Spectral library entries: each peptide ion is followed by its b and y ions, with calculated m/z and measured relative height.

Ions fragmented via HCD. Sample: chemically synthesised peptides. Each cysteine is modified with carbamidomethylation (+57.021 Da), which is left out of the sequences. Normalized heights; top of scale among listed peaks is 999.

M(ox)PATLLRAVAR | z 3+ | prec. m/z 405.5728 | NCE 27
175.119	50	y1
245.095	30	b2
246.156	30	y2
286.685	30	y5 2+
316.133	20	b3
343.227	290	y6 2+
345.224	20	y3
399.769	190	y7 2+
400.228	40	b7 2+
416.262	50	y4
450.293	290	y8 2+
485.811	559	y9 2+
534.338	999	y10 2+

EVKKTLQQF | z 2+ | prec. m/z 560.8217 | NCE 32
166.086	749	y1
229.118	150	b2
294.145	649	y2
422.203	100	y3
446.766	500	y7 2+
478.282	450	b8 2+
485.308	100	b4
496.300	350	y8 2+
535.287	200	y4
586.356	200	b5
636.335	50	y5
699.440	200	b6
764.430	749	y6
827.499	400	b7
892.525	999	y7
955.557	100	b8

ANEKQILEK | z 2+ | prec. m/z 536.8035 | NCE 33
147.113	999	y1
186.087	579	b2
276.155	589	y2
315.130	200	b3
379.742	130	y6 2+
389.239	470	y3
399.229	20	b7 2+
443.225	140	b4
444.263	190	y7 2+
501.285	529	y8 2+
502.324	280	y4
571.283	440	b5
630.382	480	y5
684.367	519	b6
758.477	629	y6
797.452	240	b7
887.520	619	y7
926.494	140	b8
1001.563	70	y8

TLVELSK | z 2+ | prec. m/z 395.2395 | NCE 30
147.113	180	y1
215.139	330	b2
234.145	410	y2
314.207	20	b3
347.229	310	y3
476.271	270	y4
575.340	999	y5
688.424	110	y6

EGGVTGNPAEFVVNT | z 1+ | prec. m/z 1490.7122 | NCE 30
234.108	77	y2
244.093	128	b3
333.177	77	y3
343.161	179	b4
444.209	230	b5
501.230	154	b6
615.273	794	b7
712.326	230	b8
783.363	768	b9
876.446	794	y8
912.406	999	b10
1059.474	871	b11
1158.543	717	b12
1257.611	179	b13

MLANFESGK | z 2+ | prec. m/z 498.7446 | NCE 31
147.113	20	y1
204.134	40	y2
245.132	230	b2
291.166	210	y3
316.169	40	b3
420.209	90	y4
433.224	10	y8 2+
567.277	140	y5
681.320	220	y6
752.357	999	y7
865.441	280	y8

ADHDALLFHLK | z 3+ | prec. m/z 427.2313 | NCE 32
147.113	140	y1
187.071	100	b2
199.132	90	y3 2+
220.082	20	b4 2+
260.197	350	y2
272.666	150	y4 2+
324.130	220	b3
329.208	100	y5 2+
385.750	20	y6 2+
397.256	599	y3
439.157	430	b4
478.782	10	y8 2+
510.194	460	b5
510.749	10	b9 2+
544.324	999	y4
547.311	160	y9 2+
604.825	80	y10 2+
623.278	450	b6
657.408	509	y5
736.362	70	b7
770.492	100	y6
841.529	60	y7
883.431	30	b8
956.556	130	y8

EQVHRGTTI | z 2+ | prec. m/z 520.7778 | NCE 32
132.102	100	y1
233.150	210	y2
258.108	430	b2
342.693	210	y6 2+
354.183	30	b6 2+
357.177	50	b3
392.227	190	y7 2+
404.707	90	b7 2+
455.230	310	b8 2+
456.257	50	y8 2+
547.320	370	y5
650.337	70	b5
684.379	999	y6
707.358	20	b6
783.447	919	y7
808.406	80	b7
909.454	50	b8
911.506	20	y8

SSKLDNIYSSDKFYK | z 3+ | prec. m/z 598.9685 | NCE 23
147.113	375	y1
175.071	196	b2
293.173	357	y4 2+
303.166	143	b3
310.176	143	y2
323.164	125	b6 2+
350.687	18	y5 2+
379.706	232	b7 2+
394.203	161	y6 2+
416.250	125	b4
437.719	446	y7 2+
457.245	107	y3
461.237	161	b8 2+
504.753	125	b9 2+
519.251	892	y8 2+
531.277	125	b5
575.793	107	y9 2+
585.340	143	y4
605.783	18	b11 2+
632.814	161	y10 2+
645.320	946	b6
669.830	18	b12 2+
690.328	285	y11 2+
700.366	71	y5
743.365	107	b13 2+
746.870	588	y12 2+
758.404	874	b7
787.398	250	y6
810.917	339	y13 2+
824.896	161	b14 2+
854.433	36	y14 2+
874.430	999	y7
921.468	71	b8
1037.494	482	y8
1210.559	54	b11

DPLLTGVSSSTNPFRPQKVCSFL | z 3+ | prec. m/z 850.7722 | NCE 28
132.102	20	y1
213.087	170	b2
326.171	869	b3
439.255	390	b4
526.233	30	y4
540.303	200	b5
597.324	50	b6
641.342	40	y10 2+
696.393	110	b7
783.425	40	b8
840.930	60	y14 2+
884.446	80	y15 2+
927.962	470	y16 2+
977.496	120	y17 2+
978.508	120	y8
1006.007	549	y18 2+
1056.531	999	y19 2+
1113.073	310	y20 2+
1169.615	80	y21 2+